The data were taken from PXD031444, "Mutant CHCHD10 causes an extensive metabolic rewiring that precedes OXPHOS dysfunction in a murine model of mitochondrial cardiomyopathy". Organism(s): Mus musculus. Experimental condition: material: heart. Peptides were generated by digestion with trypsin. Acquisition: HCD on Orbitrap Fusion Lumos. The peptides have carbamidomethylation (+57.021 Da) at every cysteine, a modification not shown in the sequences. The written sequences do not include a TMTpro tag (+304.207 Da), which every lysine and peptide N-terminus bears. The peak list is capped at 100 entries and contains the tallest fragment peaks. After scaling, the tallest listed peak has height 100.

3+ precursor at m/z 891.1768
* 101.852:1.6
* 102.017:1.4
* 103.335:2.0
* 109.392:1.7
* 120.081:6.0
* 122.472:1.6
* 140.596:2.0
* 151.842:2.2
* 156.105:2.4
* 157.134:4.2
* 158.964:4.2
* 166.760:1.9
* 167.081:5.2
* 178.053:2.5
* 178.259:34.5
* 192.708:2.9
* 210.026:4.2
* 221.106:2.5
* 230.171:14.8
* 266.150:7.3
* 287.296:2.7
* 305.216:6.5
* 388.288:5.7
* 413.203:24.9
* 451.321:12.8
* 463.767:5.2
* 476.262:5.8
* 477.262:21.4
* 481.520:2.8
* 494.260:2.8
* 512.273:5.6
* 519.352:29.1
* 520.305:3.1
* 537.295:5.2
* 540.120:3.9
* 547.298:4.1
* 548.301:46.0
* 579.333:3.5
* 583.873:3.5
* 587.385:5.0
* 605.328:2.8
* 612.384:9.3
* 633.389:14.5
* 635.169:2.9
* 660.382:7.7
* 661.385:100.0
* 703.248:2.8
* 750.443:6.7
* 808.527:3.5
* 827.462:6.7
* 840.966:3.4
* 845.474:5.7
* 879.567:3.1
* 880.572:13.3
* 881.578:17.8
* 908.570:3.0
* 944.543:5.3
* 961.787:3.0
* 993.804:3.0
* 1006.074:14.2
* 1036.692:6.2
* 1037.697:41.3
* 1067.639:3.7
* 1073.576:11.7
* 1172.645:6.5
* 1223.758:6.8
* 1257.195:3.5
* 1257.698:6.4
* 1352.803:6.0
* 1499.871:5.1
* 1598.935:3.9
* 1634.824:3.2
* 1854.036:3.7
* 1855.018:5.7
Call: GDAIPSVEVFEGEPGKK
Match probability: 99%
Calculated mass: 2670.5050 Da
Precursor error: +1.3 ppm
Share of listed intensity explained: 63%
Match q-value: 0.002
Protein: Peroxiredoxin-5, mitochondrial (Prdx5, P99029)
Residues: 55-71
Measured neutral mass: 2670.509 Da
Stretches of unproven order: G1-D2, P5-S6, P14-K16
Peak assignments:
  451.321 y(1) +K
  1037.697 y(4) +PGK
  519.352 y(4)²⁺
  583.873 y(5)²⁺ +E
  1223.758 y(6) +G
  612.384 y(6)²⁺
  1352.803 y(7) +E
  1499.871 y(8) +F
  750.443 y(8)²⁺
  1598.935 y(9) +V
  1006.074 y(13)²⁺
  477.262 b(2) +GD
  548.301 b(3) +A
  661.385 b(4) +I
  845.474 b(6) +PS
  944.543 b(7) +V
  1073.576 b(8) +E
  1172.645 b(9) +V
  1634.824 b(13)
  827.462 b(6)-H2O
  520.305 a(3)
  633.389 a(4)
  413.203 int. PSVE
  512.273 int. PSVEV
  587.385 int. PGK
  120.081 immonium F
  305.216 intact tag